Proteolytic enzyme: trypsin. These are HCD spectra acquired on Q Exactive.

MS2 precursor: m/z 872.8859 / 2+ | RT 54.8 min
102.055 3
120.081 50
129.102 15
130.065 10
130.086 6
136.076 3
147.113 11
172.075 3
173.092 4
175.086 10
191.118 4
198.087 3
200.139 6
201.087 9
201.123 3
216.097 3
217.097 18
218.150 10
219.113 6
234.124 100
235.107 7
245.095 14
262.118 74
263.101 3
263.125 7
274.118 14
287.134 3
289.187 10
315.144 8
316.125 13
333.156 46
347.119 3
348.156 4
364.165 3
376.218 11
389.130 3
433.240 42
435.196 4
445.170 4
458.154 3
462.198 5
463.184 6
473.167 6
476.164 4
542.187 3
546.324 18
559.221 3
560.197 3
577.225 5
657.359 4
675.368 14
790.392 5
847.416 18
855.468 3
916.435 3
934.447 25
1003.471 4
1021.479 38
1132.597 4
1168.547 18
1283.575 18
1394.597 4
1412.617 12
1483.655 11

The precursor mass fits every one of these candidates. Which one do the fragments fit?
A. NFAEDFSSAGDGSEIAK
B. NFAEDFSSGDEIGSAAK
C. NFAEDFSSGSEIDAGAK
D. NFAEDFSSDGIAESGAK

Best fit: B
How many b and y ions match? 13 for A, 19 for B, 14 for C and 14 for D.

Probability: 0.99
Interpreted peaks: 102.055 E immonium, 120.081 F immonium, 129.102 y1-18, 130.086 y1-17, 147.113 y1, 173.092 AE-28 internal, 191.118 FA-28 internal, 198.087 GSA-18 internal, 200.139 y2-18, 201.087 AE internal, 201.123 y2-17, 216.097 GSA internal, 217.097 FS-18 internal, 218.150 y2, 219.113 FA internal, 234.124 a2, 235.107 FS internal, 245.095 b2-17, 262.118 b2, 263.101 DF internal, 287.134 GSAA internal, 289.187 y3, 315.144 b3-18, 316.125 b3-17, 333.156 b3, 347.119 SSGD internal, 348.156 FAE internal, 376.218 y4, 389.130 SGDE internal, 433.240 y5, 445.170 b4-17, 462.198 b4, 463.184 FAED internal, 546.324 y6, 560.197 b5-17, 577.225 b5, 657.359 y7-18, 675.368 y7, 790.392 y8, 847.416 y9, 916.435 y10-18, 934.447 y10, 1003.471 y11-18, 1021.479 y11, 1168.547 y12, 1283.575 y13, 1394.597 y14-18, 1412.617 y14, 1483.655 y15